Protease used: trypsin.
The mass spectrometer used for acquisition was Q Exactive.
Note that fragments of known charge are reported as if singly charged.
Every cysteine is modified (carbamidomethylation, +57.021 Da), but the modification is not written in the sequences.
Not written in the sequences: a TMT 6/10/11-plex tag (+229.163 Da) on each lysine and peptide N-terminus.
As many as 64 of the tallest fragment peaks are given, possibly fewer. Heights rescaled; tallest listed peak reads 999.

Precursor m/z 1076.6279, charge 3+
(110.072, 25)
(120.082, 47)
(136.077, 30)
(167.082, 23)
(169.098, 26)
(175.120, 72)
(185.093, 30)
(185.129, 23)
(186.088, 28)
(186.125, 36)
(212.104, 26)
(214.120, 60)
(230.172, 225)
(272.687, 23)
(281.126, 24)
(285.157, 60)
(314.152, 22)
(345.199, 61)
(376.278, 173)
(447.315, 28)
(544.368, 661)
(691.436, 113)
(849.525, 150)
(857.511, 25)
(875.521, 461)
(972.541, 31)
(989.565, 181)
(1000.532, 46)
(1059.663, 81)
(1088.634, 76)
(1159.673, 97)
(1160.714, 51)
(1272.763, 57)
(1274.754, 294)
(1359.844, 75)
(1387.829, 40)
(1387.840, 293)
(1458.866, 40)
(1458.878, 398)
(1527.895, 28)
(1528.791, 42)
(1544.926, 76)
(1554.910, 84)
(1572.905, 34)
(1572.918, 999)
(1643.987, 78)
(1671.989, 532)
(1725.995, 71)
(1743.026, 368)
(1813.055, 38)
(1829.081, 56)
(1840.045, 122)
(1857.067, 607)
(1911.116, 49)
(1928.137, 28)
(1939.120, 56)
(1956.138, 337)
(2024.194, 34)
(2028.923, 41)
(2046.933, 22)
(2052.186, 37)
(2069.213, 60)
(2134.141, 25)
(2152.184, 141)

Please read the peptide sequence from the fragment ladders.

A precursor at m/z 1076.6279 with charge 3+ means a neutral mass of 3226.862 Da.

The y ladder begins at 19.018 (water plus a proton) and is read from the C-terminus:
y1 376.278: +357.260 = K(+229.16)
y2 447.315: +71.037 = A
y3 544.368: +97.053 = P
y4 691.436: +147.068 = F
y6 875.521: +184.085 = a gap that may be P + S (this step gives no order)
y7 989.565: +114.044 = N
y8 1088.634: +99.069 = V
y9 1159.673: +71.039 = A
y10 1272.763: +113.090 = L/I
Going from the last y ion to the whole peptide (MH+): 1955.11 = residues not identified by this step

The b ions, taken from the N-terminus, build up from a proton (1.007):
b1 345.199: +344.192 = D with the terminal +229.16
b3 849.525: +504.326 = a gap that may be F + K(+229.16) (this step gives no order)
b5 1059.663: +210.138 = a gap that may be L/I + P (this step gives no order)
b6 1160.714: +101.051 = T
b7 1274.754: +114.040 = N
b8 1387.840: +113.086 = L/I
b9 1458.878: +71.038 = A
b10 1572.918: +114.040 = N
b11 1671.989: +99.071 = V
b12 1743.026: +71.037 = A
b13 1857.067: +114.041 = N
b14 1956.138: +99.071 = V
b15 2069.213: +113.075 = L/I

Together the steps give D[gap 504.326][gap 210.138]TNLANVANVLAVN[gap 184.085]FPAK, with each open stretch written as its mass. Mass does not tell L from I, so L stands for either.

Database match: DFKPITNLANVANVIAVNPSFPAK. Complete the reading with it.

FK(tmt) accounts for the 504.326 gap (calc. 504.326).
PI accounts for the 210.138 gap (calc. 210.137).
PS accounts for the 184.085 gap (calc. 184.085).
Its calculated mass is 3226.869 Da, and the precursor gives 3226.862.

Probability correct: 99%
Peak labels: 120.08 Imm-F | 167.08 int PS-18 | 169.10 int PA | 185.09 int PS | 185.13 int LA | 186.09 int AN | 186.13 int NV-28 | 212.10 int NP | 214.12 int NV | 230.17 intact tag | 272.69 y3^2+ | 285.16 int ANV | 345.20 b1 | 376.28 y1 | 447.32 y2 | 544.37 y3 | 691.44 y4 | 849.53 b3 | 857.51 y6-18 | 875.52 y6 | 972.54 y7-17 | 989.57 y7 | 1059.66 b5 | 1088.63 y8 | 1159.67 y9 | 1160.71 b6 | 1272.76 y10 | 1274.75 b7 | 1359.84 a8 | 1387.84 b8 | 1458.88 b9 | 1544.93 a10 | 1554.91 b10-18 | 1572.92 b10 | 1643.99 a11 | 1671.99 b11 | 1726.00 b12-17 | 1743.03 b12 | 1829.08 a13 | 1840.05 b13-17 | 1857.07 b13 | 1928.14 a14 | 1939.12 b14-17 | 1956.14 b14 | 2052.19 b15-17 | 2069.21 b15